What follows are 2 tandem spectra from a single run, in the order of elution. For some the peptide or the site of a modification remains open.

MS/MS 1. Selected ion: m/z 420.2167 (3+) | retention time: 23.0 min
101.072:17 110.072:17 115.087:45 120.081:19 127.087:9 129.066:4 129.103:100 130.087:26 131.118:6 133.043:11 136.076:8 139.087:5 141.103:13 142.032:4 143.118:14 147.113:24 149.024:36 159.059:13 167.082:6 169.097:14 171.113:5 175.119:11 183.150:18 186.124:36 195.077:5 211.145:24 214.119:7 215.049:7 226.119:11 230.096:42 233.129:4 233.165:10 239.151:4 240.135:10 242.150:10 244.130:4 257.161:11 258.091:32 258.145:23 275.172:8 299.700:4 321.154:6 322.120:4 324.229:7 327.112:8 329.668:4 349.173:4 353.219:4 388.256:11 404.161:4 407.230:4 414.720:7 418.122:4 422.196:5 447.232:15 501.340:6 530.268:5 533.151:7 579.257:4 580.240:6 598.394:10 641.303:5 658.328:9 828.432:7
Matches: {"[Delta:H(2)C(2)]-AC[Carbamidomethyl]C[Carbamidomethyl]DKPLLQK": "90%"}
Modifications: an acetaldehyde adduct on the N-terminus, carbamidomethylation on C2 and carbamidomethylation on C3 | Explained intensity: 42% | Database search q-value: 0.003 | Taxon: Equus caballus
Identified fragments: 101.07 = Q immonium | 129.10 = y1-H2O | 130.09 = y1-NH3 | 133.04 = C(cam) immonium | 147.11 = y1 | 230.10 = a2 | 257.16 = y2-H2O | 258.09 = b2 | 258.15 = y2-NH3 | 275.17 = y2 | 299.70 = y5^2 | 322.12 = b5-H2O^2 | 324.23 = internal PLL | 388.26 = y3 | 404.16 = internal C[Carbamidomethyl]DK | 418.12 = b3 | 501.34 = y4 | 533.15 = b4 | 598.39 = y5

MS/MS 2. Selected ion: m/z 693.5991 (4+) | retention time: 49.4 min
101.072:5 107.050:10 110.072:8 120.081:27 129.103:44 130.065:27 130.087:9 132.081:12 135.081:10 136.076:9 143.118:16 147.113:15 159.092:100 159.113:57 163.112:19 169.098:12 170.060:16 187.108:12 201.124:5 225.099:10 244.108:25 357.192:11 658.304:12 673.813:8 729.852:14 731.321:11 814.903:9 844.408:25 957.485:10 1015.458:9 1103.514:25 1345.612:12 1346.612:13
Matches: {"SVDGKEDLIWGLLNQAQEH[Carbamidomethyl]FGTEK": "25%", "SVDGKEDLIWGLLNQAQEHFGTE[Carbamidomethyl]K": "5%", "SVDGKEDLIWGLLNQAQE[Carbamidomethyl]HFGTEK": "5%"}
Identified fragments (top candidate): 101.07 = Q immonium | 110.07 = H immonium | 120.08 = F immonium | 129.10 = y1-H2O | 130.09 = y1-NH3 | 147.11 = y1 | 159.09 = W immonium | 159.11 = a2 | 169.10 = b2-H2O | 187.11 = b2 | 244.11 = internal WG | 357.19 = internal IWG | 729.85 = y12^2 | 731.32 = b7 | 814.90 = y14^2 | 844.41 = b8 | 957.49 = b9 | 1015.46 = y8-NH3 | 1103.51 = y9 | 1345.61 = y11 | 1346.61 = y11 iso1

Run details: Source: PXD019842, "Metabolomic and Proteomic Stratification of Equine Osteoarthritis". The biological source of the sample is Equus caballus. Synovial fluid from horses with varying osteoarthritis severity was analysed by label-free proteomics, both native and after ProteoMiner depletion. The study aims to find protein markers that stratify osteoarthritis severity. Sample conditions: material: synovial fluid; extract: native (no depletion). The digestion used trypsin. Instrument | Q Exactive.